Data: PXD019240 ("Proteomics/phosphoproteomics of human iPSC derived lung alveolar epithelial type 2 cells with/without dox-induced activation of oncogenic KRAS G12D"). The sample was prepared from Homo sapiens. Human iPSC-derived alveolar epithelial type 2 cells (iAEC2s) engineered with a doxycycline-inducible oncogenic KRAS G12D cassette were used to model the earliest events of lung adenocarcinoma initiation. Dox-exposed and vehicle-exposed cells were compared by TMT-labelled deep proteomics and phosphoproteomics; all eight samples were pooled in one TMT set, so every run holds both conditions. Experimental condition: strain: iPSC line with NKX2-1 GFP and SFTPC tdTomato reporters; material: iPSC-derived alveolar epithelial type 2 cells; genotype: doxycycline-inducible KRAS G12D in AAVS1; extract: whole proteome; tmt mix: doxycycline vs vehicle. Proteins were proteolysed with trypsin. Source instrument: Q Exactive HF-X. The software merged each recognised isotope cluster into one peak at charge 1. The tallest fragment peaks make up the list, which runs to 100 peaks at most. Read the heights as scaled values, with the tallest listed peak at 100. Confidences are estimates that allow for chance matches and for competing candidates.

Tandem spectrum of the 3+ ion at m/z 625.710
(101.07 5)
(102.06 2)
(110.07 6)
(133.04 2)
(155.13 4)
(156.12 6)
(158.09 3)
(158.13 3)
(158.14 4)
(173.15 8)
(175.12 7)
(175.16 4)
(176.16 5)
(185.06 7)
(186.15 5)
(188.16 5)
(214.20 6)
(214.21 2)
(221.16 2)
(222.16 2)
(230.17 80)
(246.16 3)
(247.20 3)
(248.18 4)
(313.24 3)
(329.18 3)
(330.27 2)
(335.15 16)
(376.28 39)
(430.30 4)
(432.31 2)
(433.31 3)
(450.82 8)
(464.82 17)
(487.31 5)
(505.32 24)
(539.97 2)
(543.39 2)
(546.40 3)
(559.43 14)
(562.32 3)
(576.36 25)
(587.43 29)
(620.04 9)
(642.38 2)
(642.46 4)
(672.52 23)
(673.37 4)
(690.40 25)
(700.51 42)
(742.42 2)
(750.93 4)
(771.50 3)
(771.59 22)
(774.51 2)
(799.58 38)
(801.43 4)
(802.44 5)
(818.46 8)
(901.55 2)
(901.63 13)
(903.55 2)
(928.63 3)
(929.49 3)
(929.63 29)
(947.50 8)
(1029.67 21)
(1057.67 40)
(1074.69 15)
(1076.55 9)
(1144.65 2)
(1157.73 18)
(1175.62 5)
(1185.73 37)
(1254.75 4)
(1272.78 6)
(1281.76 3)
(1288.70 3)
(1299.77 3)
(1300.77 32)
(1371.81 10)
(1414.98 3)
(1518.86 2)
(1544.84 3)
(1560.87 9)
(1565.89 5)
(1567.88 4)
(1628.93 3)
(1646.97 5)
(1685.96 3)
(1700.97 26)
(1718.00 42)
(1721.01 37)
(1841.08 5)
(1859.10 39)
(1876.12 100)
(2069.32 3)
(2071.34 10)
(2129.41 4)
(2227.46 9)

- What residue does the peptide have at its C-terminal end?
  K, lysine.

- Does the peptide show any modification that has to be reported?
  Yes, the peptide bears a TMT 6/10/11-plex tag on the N-terminus, a TMT 6/10/11-plex tag on K1 and a TMT 6/10/11-plex tag on K10.

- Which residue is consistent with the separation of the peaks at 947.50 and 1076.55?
  The peaks are 129.05 apart, matching glutamate (E) with residue mass 129.04.

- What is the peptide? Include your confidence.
  [TMT6plex]-K[TMT6plex]LVEEQNAEK[TMT6plex]
Confidence in the match: very strong, 99%

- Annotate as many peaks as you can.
  101.07 -> Imm-Q; 102.06 -> Imm-E; 230.17 -> intact tag; 376.28 -> y(1); 464.82 -> b(4)++; 487.31 -> y(2)-H2O; 505.32 -> y(2); 559.43 -> a(1); 576.36 -> y(3); 587.43 -> b(1); 672.52 -> a(2); 673.37 -> y(4)-NH3; 690.40 -> y(4); 700.51 -> b(2); 771.59 -> a(3); 799.58 -> b(3); 801.43 -> y(5)-NH3; 802.44 -> y(5)-NH3 isotope; 818.46 -> y(5); 928.63 -> b(4); 929.49 -> y(6)-H2O; 947.50 -> y(6); 1029.67 -> a(5); 1057.67 -> b(5); 1076.55 -> y(7); 1157.73 -> a(6); 1175.62 -> y(8); 1185.73 -> b(6); 1281.76 -> b(7)-H2O; 1288.70 -> y(9); 1299.77 -> b(7)

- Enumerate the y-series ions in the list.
  y1, y2, y3, y4, y5, y6, y7, y8 and y9.

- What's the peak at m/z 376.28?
  The m/z 376.28 peak is y(1), meaning the last residue (K), charge 1+.

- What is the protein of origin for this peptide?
  DnaJ homolog subfamily C member 21 (DNAJC21, Q5F1R6), residues 222 to 231.

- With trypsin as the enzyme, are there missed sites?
  Missed after K1; count 1.